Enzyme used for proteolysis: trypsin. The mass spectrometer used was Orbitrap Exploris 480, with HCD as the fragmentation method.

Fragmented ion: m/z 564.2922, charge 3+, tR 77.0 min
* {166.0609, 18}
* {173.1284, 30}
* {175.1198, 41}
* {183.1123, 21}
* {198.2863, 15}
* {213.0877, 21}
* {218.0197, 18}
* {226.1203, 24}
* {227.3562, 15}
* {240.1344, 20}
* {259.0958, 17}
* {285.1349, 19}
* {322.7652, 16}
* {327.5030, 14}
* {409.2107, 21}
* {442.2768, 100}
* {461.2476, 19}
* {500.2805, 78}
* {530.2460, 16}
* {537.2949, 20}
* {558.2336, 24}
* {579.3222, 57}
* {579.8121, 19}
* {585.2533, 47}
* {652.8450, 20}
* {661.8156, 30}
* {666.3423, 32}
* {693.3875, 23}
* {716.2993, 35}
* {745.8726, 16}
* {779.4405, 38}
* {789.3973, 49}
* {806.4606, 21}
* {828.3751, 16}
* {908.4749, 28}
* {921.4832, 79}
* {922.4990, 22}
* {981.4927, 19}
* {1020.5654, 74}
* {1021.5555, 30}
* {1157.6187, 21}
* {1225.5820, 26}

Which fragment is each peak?
ion	m/z
y1 +R	175.1198
y4 +PAV	442.2768
y6 +NH	693.3875
y7 +L	806.4606
y8 +D	921.4832
y8++	461.2476
y9 +V	1020.5654
y10 +H	1157.6187
y10++	579.3222
y11++ +F	652.8450
y13++ +AD	745.8726
y14++ +S	789.3973
b2-H2O	183.1123
a2	173.1284
int FH	285.1349

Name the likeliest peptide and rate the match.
{"ISADFHVDLNHPAVR": "very high, 99%"}

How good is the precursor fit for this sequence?
That is an error of -2.3 ppm, since the calculated m/z is 564.2935.

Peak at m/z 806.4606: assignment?
You are looking at y7 at m/z 806.4606, which corresponds to the last 7 residues (LNHPAVR), charge 1+.